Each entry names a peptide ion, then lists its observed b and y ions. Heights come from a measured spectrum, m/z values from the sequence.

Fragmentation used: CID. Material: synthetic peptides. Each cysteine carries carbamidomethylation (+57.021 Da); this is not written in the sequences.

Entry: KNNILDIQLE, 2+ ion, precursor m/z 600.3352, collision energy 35
(243.145 m/z, 5) "b2";(261.145 m/z, 39) "y2";(292.182 m/z, 1) "b5^2";(349.695 m/z, 1) "b6^2";(357.188 m/z, 11) "b3";(389.203 m/z, 30) "y3";
(406.237 m/z, 4) "b7^2";(470.267 m/z, 77) "b8^2";(470.272 m/z, 77) "b4";(502.287 m/z, 20) "y4";(526.809 m/z, 100) "b9^2";(583.356 m/z, 83) "b5";
(617.314 m/z, 25) "y5";(698.383 m/z, 31) "b6";(730.398 m/z, 35) "y6";(811.467 m/z, 66) "b7";(843.482 m/z, 6) "y7";(939.526 m/z, 94) "b8";
(957.525 m/z, 3) "y8";(1052.610 m/z, 38) "b9";(1071.568 m/z, 2) "y9"

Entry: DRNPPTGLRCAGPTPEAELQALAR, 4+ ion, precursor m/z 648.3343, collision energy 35
(242.119 m/z, 3) "b4^2";(246.156 m/z, 17) "y2";(272.135 m/z, 2) "b2";(279.672 m/z, 2) "y5^2";(336.214 m/z, 4) "y6^2";(336.518 m/z, 4) "b9^3";
(341.169 m/z, 3) "b6^2";(359.240 m/z, 18) "y3";(386.178 m/z, 1) "b3";(413.540 m/z, 3) "b11^3";(426.222 m/z, 3) "b8^2";(430.277 m/z, 28) "y4";
(432.547 m/z, 5) "b12^3";(436.253 m/z, 3) "y8^2";(464.898 m/z, 1) "b13^3";(483.231 m/z, 6) "b4";(498.581 m/z, 10) "b14^3";(500.775 m/z, 2) "y9^2";
(504.273 m/z, 4) "b9^2";(549.301 m/z, 44) "y10^2";(558.336 m/z, 45) "y5";(573.946 m/z, 14) "b16^3";(580.284 m/z, 10) "b5";(580.633 m/z, 10) "y16^3";
(584.288 m/z, 8) "b10^2";(597.625 m/z, 15) "b17^3";(619.807 m/z, 22) "b11^2";(640.639 m/z, 8) "b18^3";(648.317 m/z, 1) "b12^2";(648.351 m/z, 1) "y12^2";
(671.420 m/z, 16) "y6";(678.334 m/z, 37) "b19^3";(681.331 m/z, 6) "b6";(696.844 m/z, 7) "b13^2";(703.369 m/z, 6) "y20^3";(735.720 m/z, 9) "y21^3";
(744.699 m/z, 89) "b21^3";(747.368 m/z, 100) "b14^2";(773.734 m/z, 15) "y22^3";(782.394 m/z, 88) "b22^3";(792.396 m/z, 9) "y15^2";(795.894 m/z, 5) "b15^2";
(800.462 m/z, 29) "y7";(825.768 m/z, 3) "y23^3";(851.437 m/z, 4) "b8";(860.415 m/z, 21) "b16^2";(870.446 m/z, 6) "y16^2";(871.500 m/z, 11) "y8";
(895.934 m/z, 14) "b17^2";(955.499 m/z, 2) "y18^2";(960.455 m/z, 58) "b18^2";(1000.542 m/z, 2) "y9";(1007.538 m/z, 2) "b9";(1016.997 m/z, 6) "b19^2";
(1054.549 m/z, 1) "y20^2";(1081.026 m/z, 2) "b20^2";(1097.595 m/z, 2) "y10";(1103.076 m/z, 1) "y21^2";(1116.545 m/z, 12) "b21^2";(1167.569 m/z, 1) "b10";
(1198.643 m/z, 1) "y11";(1208.605 m/z, 1) "b23^2";(1295.627 m/z, 1) "b12";(1295.695 m/z, 1) "y12";(1423.754 m/z, 1) "y14"

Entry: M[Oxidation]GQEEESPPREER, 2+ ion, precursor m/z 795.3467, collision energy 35
(304.162 m/z, 74) "y2";(333.123 m/z, 7) "b3";(392.209 m/z, 6) "y6^2";(433.204 m/z, 9) "y3";(435.725 m/z, 21) "y7^2";(462.165 m/z, 13) "b4";
(500.246 m/z, 21) "y8^2";(564.768 m/z, 57) "y9^2";(579.248 m/z, 2) "b10^2";(589.305 m/z, 1) "y4";(591.208 m/z, 9) "b5";(629.289 m/z, 9) "y10^2";
(686.358 m/z, 13) "y5";(693.318 m/z, 14) "y11^2";(720.250 m/z, 26) "b6";(721.829 m/z, 20) "y12^2";(783.411 m/z, 36) "y6";(807.283 m/z, 6) "b7";
(870.443 m/z, 100) "y7";(904.335 m/z, 1) "b8";(999.485 m/z, 15) "y8";(1001.388 m/z, 1) "b9";(1128.528 m/z, 13) "y9";(1157.489 m/z, 8) "b10";
(1257.571 m/z, 1) "y10";(1286.532 m/z, 71) "b11";(1415.574 m/z, 33) "b12"

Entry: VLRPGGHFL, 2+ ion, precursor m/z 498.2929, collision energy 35
(213.160 m/z, 2) "b2";(237.129 m/z, 1) "y4^2";(262.171 m/z, 1) "b5^2";(279.170 m/z, 21) "y2";(314.166 m/z, 1) "y6^2";(359.211 m/z, 66) "b7^2";
(369.261 m/z, 19) "b3";(392.217 m/z, 5) "y7^2";(416.229 m/z, 3) "y3";(432.746 m/z, 100) "b8^2";(448.759 m/z, 5) "y8^2";(466.314 m/z, 1) "b4";
(473.251 m/z, 1) "y4";(523.335 m/z, 1) "b5";(530.272 m/z, 1) "y5";(580.357 m/z, 6) "b6";(627.325 m/z, 17) "y6";(717.415 m/z, 58) "b7";
(783.426 m/z, 7) "y7";(864.484 m/z, 1) "b8";(896.510 m/z, 1) "y8"

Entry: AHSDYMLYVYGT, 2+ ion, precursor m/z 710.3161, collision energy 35
(209.103 m/z, 1) "b2";(296.135 m/z, 1) "b3";(340.150 m/z, 14) "y3";(353.137 m/z, 1) "b6^2";(409.679 m/z, 1) "b7^2";(411.162 m/z, 1) "b4";
(439.219 m/z, 11) "y4";(491.210 m/z, 5) "b8^2";(540.745 m/z, 27) "b9^2";(574.226 m/z, 3) "b5";(602.282 m/z, 23) "y5";(622.276 m/z, 42) "b10^2";
(650.787 m/z, 23) "b11^2";(705.266 m/z, 1) "b6";(715.366 m/z, 1) "y6";(818.350 m/z, 38) "b7";(846.407 m/z, 2) "y7";(981.413 m/z, 41) "b8";
(1009.470 m/z, 1) "y8";(1080.482 m/z, 100) "b9";(1124.497 m/z, 1) "y9";(1211.529 m/z, 1) "y10";(1243.545 m/z, 21) "b10";(1300.567 m/z, 2) "b11"

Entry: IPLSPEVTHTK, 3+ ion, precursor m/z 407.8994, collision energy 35
(147.113 m/z, 1) "y1";(193.113 m/z, 1) "y3^2";(211.144 m/z, 5) "b2";(243.637 m/z, 2) "y4^2";(248.160 m/z, 1) "y2";(293.171 m/z, 3) "y5^2";
(324.228 m/z, 1) "b3";(357.693 m/z, 1) "y6^2";(385.219 m/z, 2) "y3";(411.260 m/z, 1) "b4";(449.735 m/z, 5) "y8^2";(486.267 m/z, 7) "y4";
(506.277 m/z, 22) "y9^2";(508.313 m/z, 1) "b5";(538.293 m/z, 3) "b10^2";(554.803 m/z, 100) "y10^2";(585.336 m/z, 4) "y5";(637.356 m/z, 5) "b6";
(714.378 m/z, 1) "y6";(736.424 m/z, 1) "b7";(811.431 m/z, 3) "y7";(837.472 m/z, 1) "b8";(898.463 m/z, 2) "y8";(1011.547 m/z, 1) "y9"

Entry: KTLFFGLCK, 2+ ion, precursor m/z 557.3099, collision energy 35
(230.150 m/z, 5) "b2";(245.655 m/z, 1) "b4^2";(307.143 m/z, 13) "y2";(312.662 m/z, 1) "y5^2";(343.234 m/z, 3) "b3";(386.197 m/z, 1) "y6^2";
(420.228 m/z, 3) "y3";(442.739 m/z, 1) "y7^2";(477.249 m/z, 24) "y4";(484.257 m/z, 2) "b8^2";(490.302 m/z, 8) "b4";(493.262 m/z, 1) "y8^2";
(624.317 m/z, 35) "y5";(637.371 m/z, 8) "b5";(694.392 m/z, 2) "b6";(771.386 m/z, 39) "y6";(807.476 m/z, 11) "b7";(884.470 m/z, 55) "y7";
(967.507 m/z, 27) "b8";(985.518 m/z, 100) "y8"

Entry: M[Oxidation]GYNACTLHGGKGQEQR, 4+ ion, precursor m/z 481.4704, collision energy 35
(175.119 m/z, 1) "y1";(205.064 m/z, 6) "b2";(249.137 m/z, 1) "y6^3";(280.643 m/z, 1) "y4^2";(287.151 m/z, 1) "y8^3";(303.178 m/z, 8) "y2";
(309.154 m/z, 1) "y5^2";(332.837 m/z, 18) "y9^3";(368.127 m/z, 13) "b3";(370.532 m/z, 7) "y10^3";(373.201 m/z, 4) "y6^2";(401.712 m/z, 1) "y7^2";
(404.214 m/z, 22) "y11^3";(430.223 m/z, 28) "y8^2";(432.220 m/z, 3) "y3";(436.194 m/z, 1) "b12^3";(455.201 m/z, 5) "b13^3";(457.558 m/z, 37) "y12^3";
(498.752 m/z, 32) "y9^2";(519.251 m/z, 100) "y14^3";(532.718 m/z, 1) "b9^2";(540.901 m/z, 3) "b15^3";(553.208 m/z, 2) "b5";(555.294 m/z, 7) "y10^2";
(560.279 m/z, 1) "y4";(561.229 m/z, 1) "b10^2";(573.606 m/z, 59) "y15^3";(583.587 m/z, 2) "b16^3";(589.740 m/z, 2) "b11^2";(592.613 m/z, 48) "y16^3";
(605.818 m/z, 20) "y11^2";(617.300 m/z, 3) "y5";(653.787 m/z, 1) "b12^2";(682.298 m/z, 1) "b13^2";(685.833 m/z, 8) "y12^2";(713.238 m/z, 1) "b6";
(721.352 m/z, 7) "y13^2";(745.395 m/z, 1) "y6";(746.327 m/z, 1) "b14^2";(778.373 m/z, 5) "y14^2";(802.417 m/z, 1) "y7";(814.286 m/z, 1) "b7";
(859.438 m/z, 1) "y8";(927.370 m/z, 1) "b8";(996.497 m/z, 1) "y9"